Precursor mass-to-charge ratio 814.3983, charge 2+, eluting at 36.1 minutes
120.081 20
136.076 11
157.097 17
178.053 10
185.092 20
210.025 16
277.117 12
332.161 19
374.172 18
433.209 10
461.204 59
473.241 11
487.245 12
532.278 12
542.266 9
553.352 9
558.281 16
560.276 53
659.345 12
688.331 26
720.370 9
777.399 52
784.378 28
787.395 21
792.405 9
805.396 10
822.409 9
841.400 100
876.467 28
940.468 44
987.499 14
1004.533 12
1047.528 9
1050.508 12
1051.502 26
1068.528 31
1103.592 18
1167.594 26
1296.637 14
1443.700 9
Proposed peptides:
- SPFEVQVGPEAGM[Oxidation]QK[Label:13C(6)15N(2)]: firm
PTMs: oxidation on M13 and a heavy SILAC label on K15 | Molecular formula: C64[13C]6H110N16[15N]2O24S | Precursor mass error: +1.1 ppm | Intensity explained: 87% | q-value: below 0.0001 | From protein: Filamin-B (FLNB, O75369) | Order not shown by the fragments: S1-P2, P9-E10, G12-K15
Peak labels:
120.081 20 Imm-F
136.076 11 unassigned
157.097 17 a2
178.053 10 unassigned
185.092 20 b2
210.025 16 unassigned
277.117 12 int FE
332.161 19 b3
374.172 18 int PFE
433.209 10 a4
461.204 59 b4
473.241 11 int PFEV
487.245 12 y4
532.278 12 a5
542.266 9 b5-H2O
553.352 9 unassigned
558.281 16 y5
560.276 53 b5
659.345 12 unassigned
688.331 26 b6
720.370 9 unassigned
777.399 52 y8-CH4SO
784.378 28 y7
787.395 21 b7
792.405 9 unassigned
805.396 10 precursor-H2O++
822.409 9 unassigned
841.400 100 y8
876.467 28 y9-CH4SO
940.468 44 y9
987.499 14 unassigned
1004.533 12 y10-CH4SO
1047.528 9 unassigned
1050.508 12 y10-H2O
1051.502 26 y10-NH3
1068.528 31 y10
1103.592 18 y11-CH4SO
1167.594 26 y11
1296.637 14 y12
1443.700 9 y13

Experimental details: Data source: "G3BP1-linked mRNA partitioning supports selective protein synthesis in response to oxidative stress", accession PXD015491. Sample species: Homo sapiens. The study asks how the stress granule nucleator G3BP1 partitions mRNAs and proteins under arsenite-induced oxidative stress in prostate cancer PC-3 cells. For proteomics, APEX proximity labelling compared heavy SILAC cells expressing APEX-G3BP1 with light SILAC cells expressing empty APEX vector, with or without arsenite. Biotinylated proteins were pulled down with streptavidin and the light and heavy samples were mixed per run. Sample details: strain: PC-3; material: cells; extract: streptavidin pull-down of APEX-biotinylated proteins; silac mix: light empty-vector APEX control and heavy APEX-G3BP1. Digestion of the proteins employed trypsin. Spectra were acquired by HCD fragmentation; the instrument was Orbitrap Fusion Lumos.